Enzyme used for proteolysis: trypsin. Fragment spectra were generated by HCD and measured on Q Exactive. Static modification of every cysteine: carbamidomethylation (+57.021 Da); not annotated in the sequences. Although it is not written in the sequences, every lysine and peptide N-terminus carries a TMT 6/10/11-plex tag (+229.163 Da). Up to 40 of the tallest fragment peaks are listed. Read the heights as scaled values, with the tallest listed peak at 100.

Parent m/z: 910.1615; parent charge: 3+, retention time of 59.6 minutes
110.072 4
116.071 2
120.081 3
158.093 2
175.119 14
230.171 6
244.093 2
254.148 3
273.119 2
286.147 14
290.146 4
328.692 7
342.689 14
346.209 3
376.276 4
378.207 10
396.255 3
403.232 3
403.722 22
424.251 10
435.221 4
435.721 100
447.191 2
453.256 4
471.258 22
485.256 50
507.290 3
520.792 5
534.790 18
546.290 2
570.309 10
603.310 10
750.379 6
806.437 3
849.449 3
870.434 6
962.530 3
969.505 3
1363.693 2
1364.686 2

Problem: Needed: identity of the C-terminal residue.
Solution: Arginine, written R.

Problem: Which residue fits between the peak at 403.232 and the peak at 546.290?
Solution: Observed 143.058, residue mass 143.058, matched to glutamate (E) with methylation.

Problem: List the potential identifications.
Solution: GHM[Oxidation]LADVVAIIGTQDIVFGE[Methyl]IDR, probability 90%

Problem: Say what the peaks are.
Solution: 110.072 -> immonium H | 120.081 -> immonium F | 158.093 -> y(1)-NH3 | 175.119 -> y(1) | 230.171 -> intact tag | 244.093 -> internal-QD | 273.119 -> y(2)-NH3 | 286.147 -> b(3)^2 | 290.146 -> y(2) | 342.689 -> b(4)^2 | 378.207 -> b(5)^2 | 396.255 -> a(2) | 403.232 -> y(3) | 424.251 -> b(2) | 435.721 -> b(6)^2 | 447.191 -> internal-M[Oxidation]LAD | 485.256 -> b(7)^2 | 507.290 -> b(3)-CH4SO | 534.790 -> b(8)^2 | 546.290 -> y(4) | 570.309 -> b(9)^2 | 603.310 -> y(5) | 750.379 -> y(6) | 806.437 -> b(6)-CH4SO | 849.449 -> y(7) | 870.434 -> b(6) | 962.530 -> y(8) | 969.505 -> b(7) | 1363.693 -> y(12) | 1364.686 -> y(12) 13C

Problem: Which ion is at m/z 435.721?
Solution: m/z 435.721, ion b(6)^2, the first 6 residues (GHMLAD), charge 2+.